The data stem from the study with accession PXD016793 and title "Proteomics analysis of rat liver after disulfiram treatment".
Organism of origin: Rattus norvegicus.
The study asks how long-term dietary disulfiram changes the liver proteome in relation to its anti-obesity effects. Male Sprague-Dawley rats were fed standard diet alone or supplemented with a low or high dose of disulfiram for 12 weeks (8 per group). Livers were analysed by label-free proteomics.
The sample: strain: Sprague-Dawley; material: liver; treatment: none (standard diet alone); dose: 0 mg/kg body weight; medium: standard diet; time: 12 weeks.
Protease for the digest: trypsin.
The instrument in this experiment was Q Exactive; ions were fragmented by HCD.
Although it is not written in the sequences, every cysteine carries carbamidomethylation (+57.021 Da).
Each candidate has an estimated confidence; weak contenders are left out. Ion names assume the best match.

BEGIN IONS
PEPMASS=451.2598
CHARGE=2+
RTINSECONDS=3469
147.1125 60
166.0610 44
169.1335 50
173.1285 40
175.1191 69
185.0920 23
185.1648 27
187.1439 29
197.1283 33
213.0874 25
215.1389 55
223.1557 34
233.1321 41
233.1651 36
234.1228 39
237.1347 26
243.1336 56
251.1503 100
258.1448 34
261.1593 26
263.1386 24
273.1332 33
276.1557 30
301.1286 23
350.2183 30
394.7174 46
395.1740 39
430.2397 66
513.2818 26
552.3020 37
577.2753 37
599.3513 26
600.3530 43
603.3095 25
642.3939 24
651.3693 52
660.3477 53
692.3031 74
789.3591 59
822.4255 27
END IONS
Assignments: b2+ at 251.1503, y1+ at 147.1125, y5+ at 651.3693, y6++ at 394.7174, y4+ at 552.3020, a2+ at 223.1557, y2-H2O+ at 258.1448, y2+ at 276.1557, b3+ at 350.2183, b4+ at 513.2818
Candidates, best first:
* LHVYLEK - 99%
Calculated mass: 900.5069 Da
Error: -2.1 ppm
Intensity explained: 28%
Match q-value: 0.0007
Precursor neutral mass: 900.505 Da
Termini: one end was not made by the enzyme